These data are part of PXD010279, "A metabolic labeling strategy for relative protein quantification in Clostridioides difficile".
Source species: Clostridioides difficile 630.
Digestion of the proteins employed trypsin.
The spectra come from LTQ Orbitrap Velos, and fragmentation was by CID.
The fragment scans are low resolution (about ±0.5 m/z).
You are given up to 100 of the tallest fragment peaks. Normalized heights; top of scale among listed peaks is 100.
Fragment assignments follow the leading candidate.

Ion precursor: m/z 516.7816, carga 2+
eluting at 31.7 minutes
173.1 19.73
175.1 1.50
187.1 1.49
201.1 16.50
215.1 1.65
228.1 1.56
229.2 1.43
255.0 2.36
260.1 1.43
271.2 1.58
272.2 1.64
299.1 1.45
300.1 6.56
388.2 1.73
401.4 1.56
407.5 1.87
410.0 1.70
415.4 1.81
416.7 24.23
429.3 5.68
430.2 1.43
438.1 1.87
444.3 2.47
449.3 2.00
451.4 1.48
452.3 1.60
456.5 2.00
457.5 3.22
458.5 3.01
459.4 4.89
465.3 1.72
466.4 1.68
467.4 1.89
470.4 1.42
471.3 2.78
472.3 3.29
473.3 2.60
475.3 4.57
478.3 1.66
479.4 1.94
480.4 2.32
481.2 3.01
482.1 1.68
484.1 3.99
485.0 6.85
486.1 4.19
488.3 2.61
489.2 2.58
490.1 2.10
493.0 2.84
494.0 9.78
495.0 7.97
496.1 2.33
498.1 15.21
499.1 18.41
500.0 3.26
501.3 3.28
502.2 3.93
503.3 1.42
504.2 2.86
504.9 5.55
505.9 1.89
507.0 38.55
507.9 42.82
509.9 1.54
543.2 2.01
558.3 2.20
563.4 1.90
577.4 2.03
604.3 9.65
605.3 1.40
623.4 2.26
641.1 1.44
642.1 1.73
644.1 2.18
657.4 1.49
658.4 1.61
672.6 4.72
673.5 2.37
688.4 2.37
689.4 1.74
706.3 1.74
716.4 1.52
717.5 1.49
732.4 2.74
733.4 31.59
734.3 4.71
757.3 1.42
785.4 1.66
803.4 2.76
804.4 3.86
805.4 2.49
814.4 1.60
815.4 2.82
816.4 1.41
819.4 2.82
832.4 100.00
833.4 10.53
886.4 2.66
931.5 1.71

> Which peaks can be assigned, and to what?
y4 (475.3); y5 +E (604.3); y6 +E (733.4); y7 +V (832.4); y7++ (416.7); b2 +SI (201.1); b3 +V (300.1); b4 +E (429.3); b5 +E (558.3); b8 +NTL (886.4); y7-NH3 (815.4); a2 (173.1); parent-H2O++ (507.9); b4 13C (430.2); y5 13C (605.3); y6 13C (734.3); y7-NH3 13C (816.4); y7 13C (833.4)

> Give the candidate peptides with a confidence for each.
{"SIVEENTLK": 0.99}

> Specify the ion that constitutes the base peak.
m/z 832.4, ion y7, the last 7 residues (VEENTLK), charge 1+.

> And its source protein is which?
CRISPR-associated protein, CXXC-CXXC (CD630_29810, Q184H0), residues 387 to 395.